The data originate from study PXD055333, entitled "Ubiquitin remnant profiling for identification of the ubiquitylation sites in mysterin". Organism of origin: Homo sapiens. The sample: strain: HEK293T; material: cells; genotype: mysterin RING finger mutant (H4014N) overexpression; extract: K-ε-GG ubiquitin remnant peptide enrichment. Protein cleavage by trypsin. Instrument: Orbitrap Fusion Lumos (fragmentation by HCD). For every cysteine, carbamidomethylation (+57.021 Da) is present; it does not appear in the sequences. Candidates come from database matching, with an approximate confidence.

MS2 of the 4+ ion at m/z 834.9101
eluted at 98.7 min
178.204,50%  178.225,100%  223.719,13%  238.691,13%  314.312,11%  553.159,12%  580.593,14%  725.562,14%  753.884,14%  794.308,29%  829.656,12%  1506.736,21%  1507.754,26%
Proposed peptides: {"VYCENQPMLPIGLSDIPGEAMVK(gg)LYCPK": "speculative, 30%", "VYCENQPMLPIGLSDIPGEAMVKLYCPK(gg)": "speculative, 25%", "other": "tentative, 45%"}
Precursor neutral mass: 3335.611 Da
Fragment matches for the first candidate: 753.884: y12(2+), 794.308: b6, 1506.736: y12